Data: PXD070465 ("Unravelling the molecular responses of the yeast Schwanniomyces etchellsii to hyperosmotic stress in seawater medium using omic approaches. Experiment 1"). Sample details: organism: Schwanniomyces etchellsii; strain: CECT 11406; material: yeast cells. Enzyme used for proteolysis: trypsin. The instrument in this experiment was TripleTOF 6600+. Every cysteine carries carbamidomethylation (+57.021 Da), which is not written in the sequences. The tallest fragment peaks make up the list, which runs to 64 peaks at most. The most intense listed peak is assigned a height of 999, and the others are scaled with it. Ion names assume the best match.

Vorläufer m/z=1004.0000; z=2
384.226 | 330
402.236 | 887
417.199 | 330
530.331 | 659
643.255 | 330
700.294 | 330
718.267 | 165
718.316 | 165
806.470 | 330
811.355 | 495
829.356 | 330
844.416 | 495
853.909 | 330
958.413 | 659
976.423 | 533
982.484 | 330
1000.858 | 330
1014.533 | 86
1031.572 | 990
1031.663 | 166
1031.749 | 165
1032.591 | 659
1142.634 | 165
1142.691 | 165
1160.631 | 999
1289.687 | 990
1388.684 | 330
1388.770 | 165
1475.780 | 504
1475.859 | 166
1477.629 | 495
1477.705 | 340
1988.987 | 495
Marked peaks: 1160.631 y10, 1031.572 y9, 1289.687 y11, 402.236 y4, 530.331 y5, 958.413 b9-H2O, 976.423 b9, 1475.780 y13, 844.416 y15-H2O^2, 384.226 y4-H2O, 417.199 b4, 806.470 y7, 829.356 b8-H2O, 718.316 b7, 1142.634 y10-H2O, 1388.770 y12
Candidates:
1. TSIDDSVEEPQLYKPSAK (prob. 0.99)
Calculated mass: 2005.9844 Da
Explained intensity: 61%
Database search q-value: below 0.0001